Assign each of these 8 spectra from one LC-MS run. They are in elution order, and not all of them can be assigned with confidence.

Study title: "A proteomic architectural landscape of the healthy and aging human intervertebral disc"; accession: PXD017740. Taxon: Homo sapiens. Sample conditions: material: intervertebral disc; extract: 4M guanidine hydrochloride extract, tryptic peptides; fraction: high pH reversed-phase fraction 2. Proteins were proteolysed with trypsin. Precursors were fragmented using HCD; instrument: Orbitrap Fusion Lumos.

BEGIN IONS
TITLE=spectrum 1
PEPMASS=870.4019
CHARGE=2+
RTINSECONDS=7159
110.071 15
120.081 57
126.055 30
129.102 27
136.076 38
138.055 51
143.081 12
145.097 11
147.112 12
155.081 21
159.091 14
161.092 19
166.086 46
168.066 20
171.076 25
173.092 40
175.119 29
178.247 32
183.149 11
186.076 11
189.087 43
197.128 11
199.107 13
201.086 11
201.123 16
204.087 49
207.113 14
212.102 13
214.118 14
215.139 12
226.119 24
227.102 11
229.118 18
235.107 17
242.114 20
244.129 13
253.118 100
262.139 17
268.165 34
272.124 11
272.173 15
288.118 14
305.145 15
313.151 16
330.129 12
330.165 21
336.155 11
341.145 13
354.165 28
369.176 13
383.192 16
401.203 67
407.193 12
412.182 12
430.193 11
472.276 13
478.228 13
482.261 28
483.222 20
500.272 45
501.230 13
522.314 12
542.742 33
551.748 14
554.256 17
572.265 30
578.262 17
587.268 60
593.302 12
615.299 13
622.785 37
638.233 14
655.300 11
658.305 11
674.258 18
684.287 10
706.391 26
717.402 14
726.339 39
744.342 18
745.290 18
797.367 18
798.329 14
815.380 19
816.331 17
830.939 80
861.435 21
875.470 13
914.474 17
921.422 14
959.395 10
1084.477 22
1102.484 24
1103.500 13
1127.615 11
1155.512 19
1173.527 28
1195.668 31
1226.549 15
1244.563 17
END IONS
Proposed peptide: ATLDVDEAGTEAAAATSF
P(correct): 99%
Alternatives: none in contention
Cleavages seen: 12 of 17 | Protein's organism: Homo sapiens
Peaks accounted for:
120.081: Imm-F
145.097: a2
155.081: b2-H2O
166.086: y1
173.092: b2
214.118: internal AAA
226.119: internal AAT-H2O
235.107: y2-H2O
244.129: internal AAT
253.118: y2
268.165: b3-H2O
272.124: internal EAA
288.118: internal GTE
330.129: internal DVD
330.165: internal TLD
336.155: y3-H2O
354.165: y3
383.192: b4-H2O
401.203: b4
407.193: y4-H2O
472.276: a5
478.228: y5-H2O
482.261: b5-H2O
500.272: b5
615.299: b6
744.342: b7
797.367: b8-H2O
815.380: b8
1084.477: b11-H2O
1102.484: b11
1155.512: b12-H2O
1173.527: b12
1226.549: b13-H2O
1244.563: b13

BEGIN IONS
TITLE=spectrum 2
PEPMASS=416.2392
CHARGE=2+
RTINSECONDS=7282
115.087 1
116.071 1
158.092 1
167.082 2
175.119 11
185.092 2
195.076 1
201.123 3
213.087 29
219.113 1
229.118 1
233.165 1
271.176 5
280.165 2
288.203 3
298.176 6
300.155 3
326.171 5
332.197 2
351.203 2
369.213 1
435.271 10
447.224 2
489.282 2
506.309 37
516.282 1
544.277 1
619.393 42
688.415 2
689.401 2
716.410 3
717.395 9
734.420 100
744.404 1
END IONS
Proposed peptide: SVP[Oxidation]PFLR
P(correct): 30%
Alternatives: SVPP[Oxidation]FLR - 5%; something unlisted - 65%
The fragments leave the site open.
Peaks accounted for under the best match:
158.092: y1-NH3
175.119: y1
271.176: y2-NH3
288.203: y2
300.155: b3
435.271: y3
516.282: a5
544.277: b5

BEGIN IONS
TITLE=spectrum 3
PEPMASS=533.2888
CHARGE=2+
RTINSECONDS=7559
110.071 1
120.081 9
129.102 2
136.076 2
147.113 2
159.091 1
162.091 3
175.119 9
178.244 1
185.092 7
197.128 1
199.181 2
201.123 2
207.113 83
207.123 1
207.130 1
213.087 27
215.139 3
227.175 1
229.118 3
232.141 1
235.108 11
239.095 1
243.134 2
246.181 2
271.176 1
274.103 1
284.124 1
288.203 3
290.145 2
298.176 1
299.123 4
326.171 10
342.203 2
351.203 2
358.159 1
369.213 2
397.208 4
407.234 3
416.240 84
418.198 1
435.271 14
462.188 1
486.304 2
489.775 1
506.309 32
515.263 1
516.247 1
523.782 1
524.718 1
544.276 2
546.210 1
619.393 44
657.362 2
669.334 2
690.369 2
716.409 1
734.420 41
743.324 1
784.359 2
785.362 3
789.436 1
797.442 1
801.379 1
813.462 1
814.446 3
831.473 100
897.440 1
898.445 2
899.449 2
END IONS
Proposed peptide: SFPN[Deamidated]LAFIR
P(correct): 99%
Alternatives: none in contention
Cleavages seen: 8 of 8 | Protein's organism: Homo sapiens
Peaks accounted for:
120.081: Imm-F
175.119: y1
185.092: internal PN[Deamidated]-CO
201.123: internal N[Deamidated]L-CO
207.113: a2
213.087: internal PN[Deamidated]
229.118: internal N[Deamidated]L
235.108: b2
271.176: y2-NH3
288.203: y2
326.171: internal PN[Deamidated]L
397.208: internal PN[Deamidated]LA
416.240: y7²⁺
435.271: y3
489.775: y8²⁺
506.309: y4
544.276: internal PN[Deamidated]LAF
619.393: y5
657.362: internal PN[Deamidated]LAFI
734.420: y6
814.446: y7-NH3
831.473: y7

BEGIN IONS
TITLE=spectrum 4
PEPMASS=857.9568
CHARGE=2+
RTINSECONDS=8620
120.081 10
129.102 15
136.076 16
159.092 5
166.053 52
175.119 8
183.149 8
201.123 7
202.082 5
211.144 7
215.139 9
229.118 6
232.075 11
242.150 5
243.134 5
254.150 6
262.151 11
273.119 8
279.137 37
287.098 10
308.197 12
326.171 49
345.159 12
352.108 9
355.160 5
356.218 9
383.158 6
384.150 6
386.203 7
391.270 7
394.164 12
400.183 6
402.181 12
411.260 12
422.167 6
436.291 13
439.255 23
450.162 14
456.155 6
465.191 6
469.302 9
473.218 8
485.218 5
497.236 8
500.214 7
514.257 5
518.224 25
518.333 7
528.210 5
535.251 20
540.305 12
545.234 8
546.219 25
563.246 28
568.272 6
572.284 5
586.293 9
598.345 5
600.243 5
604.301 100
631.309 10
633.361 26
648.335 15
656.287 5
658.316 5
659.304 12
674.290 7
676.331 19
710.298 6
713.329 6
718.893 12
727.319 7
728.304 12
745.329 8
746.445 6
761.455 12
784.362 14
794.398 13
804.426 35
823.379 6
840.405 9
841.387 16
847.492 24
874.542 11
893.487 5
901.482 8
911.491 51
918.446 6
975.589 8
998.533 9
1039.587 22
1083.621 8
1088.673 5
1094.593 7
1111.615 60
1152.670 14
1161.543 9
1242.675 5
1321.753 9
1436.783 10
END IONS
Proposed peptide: LDGNYLKPPIPLDLM[Oxidation]
P(correct): 99%
Alternatives: none in contention
Cleavages seen: 11 of 14 | Protein's organism: Homo sapiens
Peaks accounted for:
136.076: Imm-Y
166.053: y1
183.149: internal PI-CO
201.123: a2
211.144: internal PI
215.139: y2-CH4SO
229.118: b2
279.137: y2
287.098: internal DGN
308.197: internal PPI
326.171: internal PLD
383.158: b4-NH3
394.164: y3
400.183: b4
436.291: internal LKPP
439.255: internal IPLD
450.162: internal DGNY
518.333: internal PPIPL
535.251: a5
540.305: y5-CH4SO
545.234: b5-H2O
546.219: b5-NH3
563.246: b5
586.293: y5-H2O
604.301: y5
633.361: internal PPIPLD
648.335: a6
658.316: b6-H2O
659.304: b6-NH3
676.331: b6
718.893: b13²⁺
804.426: b7
847.492: y8-CH4SO
893.487: y8-H2O
901.482: b8
911.491: y8
975.589: y9-CH4SO
998.533: b9
1039.587: y9
1083.621: a10
1088.673: y10-CH4SO
1094.593: b10-NH3
1111.615: b10
1152.670: y10
1321.753: b12
1436.783: b13

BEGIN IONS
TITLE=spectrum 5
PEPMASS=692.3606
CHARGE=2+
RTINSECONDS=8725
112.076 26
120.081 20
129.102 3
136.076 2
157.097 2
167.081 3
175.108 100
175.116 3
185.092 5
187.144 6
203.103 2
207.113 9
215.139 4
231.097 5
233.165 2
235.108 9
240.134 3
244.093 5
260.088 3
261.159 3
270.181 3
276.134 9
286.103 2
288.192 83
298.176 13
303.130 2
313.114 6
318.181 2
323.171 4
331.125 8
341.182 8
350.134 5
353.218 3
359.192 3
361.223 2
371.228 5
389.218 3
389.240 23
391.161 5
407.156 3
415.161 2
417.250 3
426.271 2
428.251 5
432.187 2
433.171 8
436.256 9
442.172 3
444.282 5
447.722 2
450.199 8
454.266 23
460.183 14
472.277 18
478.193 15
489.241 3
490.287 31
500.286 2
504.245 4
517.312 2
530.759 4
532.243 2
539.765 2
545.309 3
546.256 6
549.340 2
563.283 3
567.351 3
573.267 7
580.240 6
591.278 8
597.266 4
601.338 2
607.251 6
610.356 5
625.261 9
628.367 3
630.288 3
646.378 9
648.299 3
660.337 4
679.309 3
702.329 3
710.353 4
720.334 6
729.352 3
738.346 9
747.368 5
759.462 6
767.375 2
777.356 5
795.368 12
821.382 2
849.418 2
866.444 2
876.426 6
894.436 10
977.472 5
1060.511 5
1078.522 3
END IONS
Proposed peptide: no confident match

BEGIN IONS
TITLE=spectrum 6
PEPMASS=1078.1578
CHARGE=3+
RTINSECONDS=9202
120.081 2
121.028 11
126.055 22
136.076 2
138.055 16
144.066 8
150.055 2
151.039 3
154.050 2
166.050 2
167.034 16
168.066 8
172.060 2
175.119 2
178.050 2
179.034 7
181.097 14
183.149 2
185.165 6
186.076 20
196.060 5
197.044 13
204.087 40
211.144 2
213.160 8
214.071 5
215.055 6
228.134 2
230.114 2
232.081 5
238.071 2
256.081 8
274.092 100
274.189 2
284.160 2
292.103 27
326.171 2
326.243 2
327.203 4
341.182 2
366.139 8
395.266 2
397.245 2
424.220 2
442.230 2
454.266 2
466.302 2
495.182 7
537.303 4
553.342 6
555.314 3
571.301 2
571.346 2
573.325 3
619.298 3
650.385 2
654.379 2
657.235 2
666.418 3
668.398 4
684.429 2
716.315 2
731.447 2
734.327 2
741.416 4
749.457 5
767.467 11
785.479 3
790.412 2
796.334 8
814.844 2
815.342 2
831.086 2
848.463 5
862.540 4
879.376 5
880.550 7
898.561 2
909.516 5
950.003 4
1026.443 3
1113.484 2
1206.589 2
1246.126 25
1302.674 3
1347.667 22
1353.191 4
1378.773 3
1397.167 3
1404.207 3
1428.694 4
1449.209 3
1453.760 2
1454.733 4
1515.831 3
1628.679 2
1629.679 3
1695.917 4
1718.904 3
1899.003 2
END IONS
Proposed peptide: TAGYGINILGMDPLSTPFDNEFYN[Ammonia-loss]GLC[Carbamidomethyl]NR
P(correct): 35%
Alternatives: something unlisted - 65%
Peaks accounted for:
120.081: Imm-F
136.076: Imm-Y
175.119: y1
230.114: b3
619.298: y5
716.315: y6
790.412: b8
814.844: y13²⁺
815.342: y13²⁺ isotope
879.376: y7
1026.443: y8
1206.589: b12
1628.679: y13
1629.679: y13 isotope

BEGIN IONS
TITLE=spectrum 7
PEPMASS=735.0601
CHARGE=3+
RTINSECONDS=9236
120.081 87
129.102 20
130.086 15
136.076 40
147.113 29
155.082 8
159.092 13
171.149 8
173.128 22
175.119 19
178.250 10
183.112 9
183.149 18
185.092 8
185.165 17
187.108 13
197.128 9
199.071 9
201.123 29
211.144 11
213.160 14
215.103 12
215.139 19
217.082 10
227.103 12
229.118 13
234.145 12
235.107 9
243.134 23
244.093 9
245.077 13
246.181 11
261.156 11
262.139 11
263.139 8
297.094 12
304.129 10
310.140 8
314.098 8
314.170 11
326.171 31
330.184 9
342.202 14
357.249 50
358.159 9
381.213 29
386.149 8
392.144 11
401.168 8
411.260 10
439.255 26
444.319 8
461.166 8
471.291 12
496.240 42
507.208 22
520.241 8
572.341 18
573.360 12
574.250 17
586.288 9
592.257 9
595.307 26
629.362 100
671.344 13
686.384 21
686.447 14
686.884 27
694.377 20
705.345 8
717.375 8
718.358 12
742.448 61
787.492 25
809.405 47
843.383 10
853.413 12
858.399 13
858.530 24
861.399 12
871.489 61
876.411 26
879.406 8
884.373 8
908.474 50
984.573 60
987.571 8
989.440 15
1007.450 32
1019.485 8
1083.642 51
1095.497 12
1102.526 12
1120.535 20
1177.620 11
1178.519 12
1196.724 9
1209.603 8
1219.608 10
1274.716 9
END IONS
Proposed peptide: VTFN[Deamidated]GLN[Deamidated]QMIVIELGTNPLK
P(correct): 65%
Alternatives: VTFN[Deamidated]GLNQ[Deamidated]MIVIELGTNPLK - 30%
The fragments leave the site open.
Protein's organism: Homo sapiens
Peaks accounted for under the best match:
120.081: Imm-F
129.102: y1-H2O
130.086: y1-NH3
147.113: y1
173.128: a2
183.112: b2-H2O
183.149: internal PL-CO
185.165: internal IV-CO
201.123: b2
211.144: internal PL
213.160: internal IV
215.139: internal IE-CO
229.118: internal LN[Deamidated]
243.134: internal IE
244.093: internal N[Deamidated]Q
330.184: b3-H2O
342.202: internal VIE
357.249: y3
401.168: internal N[Deamidated]GLN[Deamidated]
471.291: y4
520.241: b5
572.341: y5
629.362: y6
742.448: y7
858.399: b8-H2O
871.489: y8
876.411: b8
984.573: y9
989.440: b9-H2O
1007.450: b9
1083.642: y10
1102.526: b10-H2O
1120.535: b10
1196.724: y11
1219.608: b11

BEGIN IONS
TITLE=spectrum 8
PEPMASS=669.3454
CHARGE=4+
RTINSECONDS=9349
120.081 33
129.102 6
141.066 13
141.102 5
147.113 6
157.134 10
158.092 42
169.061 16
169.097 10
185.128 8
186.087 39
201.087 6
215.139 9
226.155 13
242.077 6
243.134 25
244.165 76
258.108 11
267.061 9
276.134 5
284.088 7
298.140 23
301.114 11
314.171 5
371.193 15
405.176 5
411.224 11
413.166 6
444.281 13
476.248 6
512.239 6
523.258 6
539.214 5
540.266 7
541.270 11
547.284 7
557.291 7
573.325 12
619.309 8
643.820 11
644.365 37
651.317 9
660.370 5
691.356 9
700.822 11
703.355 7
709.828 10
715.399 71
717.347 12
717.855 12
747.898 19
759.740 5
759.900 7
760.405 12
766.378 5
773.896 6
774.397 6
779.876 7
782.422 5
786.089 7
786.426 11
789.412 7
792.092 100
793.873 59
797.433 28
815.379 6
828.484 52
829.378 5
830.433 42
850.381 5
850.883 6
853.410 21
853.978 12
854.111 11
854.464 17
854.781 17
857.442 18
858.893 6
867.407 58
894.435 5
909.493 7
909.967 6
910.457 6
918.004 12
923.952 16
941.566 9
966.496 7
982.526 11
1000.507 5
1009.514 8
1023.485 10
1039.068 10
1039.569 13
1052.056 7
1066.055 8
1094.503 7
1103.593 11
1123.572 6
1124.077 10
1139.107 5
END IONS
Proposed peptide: no confident match